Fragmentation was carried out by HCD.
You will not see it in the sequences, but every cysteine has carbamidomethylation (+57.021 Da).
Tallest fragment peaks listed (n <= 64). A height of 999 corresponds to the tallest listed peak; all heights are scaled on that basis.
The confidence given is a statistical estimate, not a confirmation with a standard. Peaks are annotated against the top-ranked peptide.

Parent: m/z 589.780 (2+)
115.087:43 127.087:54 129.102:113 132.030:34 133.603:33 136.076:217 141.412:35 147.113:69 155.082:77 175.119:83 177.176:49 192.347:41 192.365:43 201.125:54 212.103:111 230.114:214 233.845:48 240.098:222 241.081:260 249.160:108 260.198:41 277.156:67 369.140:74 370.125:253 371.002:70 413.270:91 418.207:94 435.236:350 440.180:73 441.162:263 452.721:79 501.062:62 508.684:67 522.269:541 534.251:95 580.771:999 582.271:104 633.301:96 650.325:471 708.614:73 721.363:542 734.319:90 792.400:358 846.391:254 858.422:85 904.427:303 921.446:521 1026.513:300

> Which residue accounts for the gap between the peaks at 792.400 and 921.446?
The match is glutamate (E): gap 129.046, residue mass 129.043.

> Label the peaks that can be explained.
136.076	Imm-Y
175.119	y1
230.114	a2
240.098	b2-H2O
241.081	b2-NH3
369.140	b3-H2O
370.125	b3-NH3
418.207	y3-NH3
435.236	y3
440.180	b4-H2O
441.162	b4-NH3
522.269	y4
580.771	parent-H2O++
633.301	y5-NH3
650.325	y5
721.363	y6
792.400	y7
921.446	y8

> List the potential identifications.
QEEAAQSPYR
Certainty: almost certain

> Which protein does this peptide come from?
F-box only protein 6 (FBXO6, Q9NRD1), residues 278 to 287.

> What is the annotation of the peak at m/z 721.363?
m/z 721.363 is identified as y6, representing the last 6 residues (AQSPYR), charge 1+.